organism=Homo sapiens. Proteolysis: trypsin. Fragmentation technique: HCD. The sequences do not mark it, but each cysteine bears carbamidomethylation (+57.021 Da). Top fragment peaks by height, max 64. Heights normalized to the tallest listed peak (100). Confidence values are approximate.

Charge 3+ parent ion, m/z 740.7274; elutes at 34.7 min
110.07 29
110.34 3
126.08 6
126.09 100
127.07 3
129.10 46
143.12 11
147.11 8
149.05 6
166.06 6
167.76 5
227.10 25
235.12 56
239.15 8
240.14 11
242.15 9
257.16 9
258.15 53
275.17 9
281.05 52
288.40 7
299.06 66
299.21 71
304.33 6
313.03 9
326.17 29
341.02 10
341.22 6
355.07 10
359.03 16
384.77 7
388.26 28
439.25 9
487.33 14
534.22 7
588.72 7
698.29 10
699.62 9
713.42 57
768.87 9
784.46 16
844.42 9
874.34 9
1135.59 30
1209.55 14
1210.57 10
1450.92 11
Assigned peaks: 299.21 b2, 713.42 y6, 258.15 y2-17, 129.10 y1-18, 1135.59 y10, 326.17 int(PEV), 110.07 H immonium, 388.26 y3, 784.46 y7, 487.33 y4, 143.12 a1, 257.16 y2-18, 275.17 y2, 844.42 y16(2+), 439.25 int(PEVL), 147.11 y1
Proposed peptide: (+42.01)-KKPHASVGTHGYMAPEVLQK, 0.80 or K(+42.01)KPHASVGTHGYMAPEVLQK, 0.05
The peaks do not settle the modification site.